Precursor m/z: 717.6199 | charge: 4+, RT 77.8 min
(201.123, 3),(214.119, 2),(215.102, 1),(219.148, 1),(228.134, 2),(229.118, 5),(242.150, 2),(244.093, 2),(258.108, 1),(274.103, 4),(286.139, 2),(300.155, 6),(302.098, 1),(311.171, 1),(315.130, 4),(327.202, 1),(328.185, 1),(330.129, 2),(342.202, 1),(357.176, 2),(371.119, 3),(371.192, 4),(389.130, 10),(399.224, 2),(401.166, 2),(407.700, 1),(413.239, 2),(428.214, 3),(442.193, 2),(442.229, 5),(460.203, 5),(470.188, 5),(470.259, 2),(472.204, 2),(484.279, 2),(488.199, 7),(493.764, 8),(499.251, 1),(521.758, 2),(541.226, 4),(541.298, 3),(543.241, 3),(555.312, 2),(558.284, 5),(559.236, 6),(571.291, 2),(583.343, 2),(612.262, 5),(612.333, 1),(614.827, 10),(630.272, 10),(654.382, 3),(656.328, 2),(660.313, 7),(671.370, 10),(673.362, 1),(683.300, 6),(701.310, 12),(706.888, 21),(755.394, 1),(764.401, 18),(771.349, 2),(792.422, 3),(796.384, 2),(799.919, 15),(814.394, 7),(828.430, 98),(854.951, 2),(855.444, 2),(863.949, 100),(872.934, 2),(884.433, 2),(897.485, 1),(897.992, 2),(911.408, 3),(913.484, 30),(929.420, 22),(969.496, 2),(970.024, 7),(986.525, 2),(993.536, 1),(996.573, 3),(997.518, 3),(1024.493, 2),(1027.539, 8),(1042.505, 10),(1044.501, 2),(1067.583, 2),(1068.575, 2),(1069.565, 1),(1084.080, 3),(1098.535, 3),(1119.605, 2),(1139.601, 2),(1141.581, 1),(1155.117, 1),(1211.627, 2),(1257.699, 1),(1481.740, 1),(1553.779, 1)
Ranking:
- SADDVAAALDLVAGADALIEGLRPGAMER	secure
PTMs: none
Error: +0.4 ppm
Share of listed intensity explained: 88%
Bonds covered: 19 of 28
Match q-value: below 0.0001
Protein: CoA transferase (caiB, Q0KE87)
Taxon: Cupriavidus necator
Precursor neutral mass: 2866.450 Da
Residues whose order the peaks leave open: S1-D3, G21-R23, P24-R29
Ion assignments: y17(2+) = 863.95; y16(2+) = 828.43; y18(2+) = 913.48; b10 = 929.42; y13(2+) = 706.89; y14(2+) = 764.40; y15(2+) = 799.92; b8 = 701.31; y12(2+) = 671.37; b11 = 1042.51; y11(2+) = 614.83; b7 = 630.27; b4 = 389.13; y20(2+) = 1027.54; y9(2+) = 493.76; y6 = 660.31; b5 = 488.20; y19(2+) = 970.02; b9 = 814.39; b6 = 559.24; internal ALD = 300.16; b8-H2O = 683.30; y10(2+) = 558.28; b7-H2O = 612.26; internal LD = 229.12; b5-H2O = 470.19; a5 = 460.20; b6-H2O = 541.23; internal AALD = 371.19; b3 = 274.10; internal AGAD = 315.13; y10-NH3 = 1098.54; y21(2+) = 1084.08; b4-H2O = 371.12; b10-H2O = 911.41; internal LD-CO = 201.12; y17-NH3(2+) = 855.44; b11-H2O = 1024.49; y9-NH3 = 969.50; internal VAA = 242.15; y11-NH3 = 1211.63; b9-H2O = 796.38; internal ALDL = 413.24; internal DDV = 330.13; internal DVAA = 357.18; internal ADDV = 401.17; internal VAG = 228.13; y17-H2O(2+) = 854.95; internal DVA = 286.14; y22(2+) = 1119.61; internal GAD = 244.09; internal AAA = 214.12; internal DLVA = 399.22; y9 = 986.53; internal DLV = 328.19; internal LDL = 342.20; internal ADD = 302.10; internal AAAL = 327.20; b12 = 1141.58; y14-H2O(2+) = 755.39; internal ADA = 258.11; internal DV = 215.10; y23(2+) = 1155.12

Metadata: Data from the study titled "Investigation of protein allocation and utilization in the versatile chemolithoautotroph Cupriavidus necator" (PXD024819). The analysed material came from Cupriavidus necator H16. Experimental condition: strain: H16 (DSM 428); genome: GCA_000009285.2; material: whole cells; setting: chemostat steady state; medium: minimal medium, ammonium limitation (fructose carbon source); dilution rate: 0.20 per hour. The enzyme used for digestion was trypsin. MS2 spectra: HCD, acquired on Q Exactive HF.